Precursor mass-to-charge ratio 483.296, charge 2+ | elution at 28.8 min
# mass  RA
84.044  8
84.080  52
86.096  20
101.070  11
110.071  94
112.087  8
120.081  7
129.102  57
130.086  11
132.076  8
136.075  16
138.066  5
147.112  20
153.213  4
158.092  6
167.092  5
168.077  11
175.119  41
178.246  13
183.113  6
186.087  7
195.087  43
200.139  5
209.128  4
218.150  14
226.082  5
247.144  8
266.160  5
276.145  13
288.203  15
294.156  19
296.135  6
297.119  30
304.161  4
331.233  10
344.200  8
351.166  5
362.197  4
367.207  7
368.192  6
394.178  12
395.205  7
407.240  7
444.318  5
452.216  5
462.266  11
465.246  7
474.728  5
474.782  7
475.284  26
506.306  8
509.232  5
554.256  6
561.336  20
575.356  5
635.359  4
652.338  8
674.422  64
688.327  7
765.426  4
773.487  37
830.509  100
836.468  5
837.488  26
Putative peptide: KYVMILAK
Confidence: 0.99
Other possibilities: none
Elemental formula: C46H80N10O10S | Share of listed intensity explained: 31% | Bond coverage: 7 of 7 | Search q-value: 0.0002 | Precursor neutral mass: 964.577 Da | Residues whose order the peaks leave open: none
Matched peaks:
K-NH3 immonium	84.080
L/I immonium	86.096
y1-H2O+	129.102
y1-NH3+	130.086
Y immonium	136.075
y1+	147.112
y2-H2O+	200.139
y2+	218.150
y3+	331.233
y4+	444.318
parent-NH3++	474.782
y5+	575.356
b5+	635.359
y6+	674.422
y7+	837.488

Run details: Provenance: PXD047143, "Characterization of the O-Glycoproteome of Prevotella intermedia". The material is from Prevotella intermedia ATCC 25611 = DSM 20706. Experimental condition: strain: ATCC 25611. The peptides result from digestion with trypsin. Spectra from Orbitrap Fusion Lumos.